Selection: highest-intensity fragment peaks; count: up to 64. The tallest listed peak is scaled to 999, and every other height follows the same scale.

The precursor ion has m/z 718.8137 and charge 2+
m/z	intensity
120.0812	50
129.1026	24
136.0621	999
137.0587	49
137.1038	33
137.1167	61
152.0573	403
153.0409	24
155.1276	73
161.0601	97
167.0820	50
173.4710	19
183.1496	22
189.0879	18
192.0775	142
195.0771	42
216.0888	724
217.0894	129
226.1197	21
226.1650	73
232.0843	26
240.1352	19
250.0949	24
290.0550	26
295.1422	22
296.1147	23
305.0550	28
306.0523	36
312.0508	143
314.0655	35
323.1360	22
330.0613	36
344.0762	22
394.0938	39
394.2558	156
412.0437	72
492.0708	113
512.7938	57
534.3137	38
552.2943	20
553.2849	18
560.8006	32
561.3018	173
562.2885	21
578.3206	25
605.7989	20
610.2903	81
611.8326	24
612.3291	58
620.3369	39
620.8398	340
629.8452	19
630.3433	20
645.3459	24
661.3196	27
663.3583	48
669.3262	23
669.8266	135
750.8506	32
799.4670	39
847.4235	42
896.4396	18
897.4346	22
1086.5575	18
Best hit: FS[Phospho]PQK[Label:13C(6)15N(2)]EAS[Phospho]PAAK[Label:13C(6)15N(2)]
Confidence: 0.99
Competing matches: none
PTMs: phosphorylation on S2, a heavy SILAC label on K5, phosphorylation on S8 and a heavy SILAC label on K12
Chemical formula: C44[13C]12H91N11[15N]4O24P2
Intensity explained: 17%
Backbone bonds with an ion: 4 of 11
Protein match: E3 ubiquitin-protein ligase RAD18 (RAD18, Q9NS91)
Protein's organism: Homo sapiens
Measured neutral mass: 1435.613 Da
Stretches of unproven order: F1-Q4, K5-S8, P9-A10
Fragment matches: 155.1276 y1, 226.1650 y2, 394.2558 y4, 897.4346 y8, 137.1167 y1-H2O, 534.3137 y6-H3PO4, 663.3583 y7-H3PO4, 799.4670 y8-H3PO4, 512.7938 y10-H3PO4 2+, 553.2849 y10-NH3 2+, 217.0894 b2-H3PO4, 578.3206 b5-H3PO4, 669.8266 precursor-H3PO4 2+, 120.0812 imm F

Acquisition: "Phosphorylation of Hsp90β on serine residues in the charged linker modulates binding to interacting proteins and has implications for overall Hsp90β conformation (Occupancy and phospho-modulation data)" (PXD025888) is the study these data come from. Sample: Homo sapiens. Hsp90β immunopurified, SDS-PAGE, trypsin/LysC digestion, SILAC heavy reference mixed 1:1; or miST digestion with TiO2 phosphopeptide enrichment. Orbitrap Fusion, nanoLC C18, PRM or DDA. Run on Orbitrap Fusion.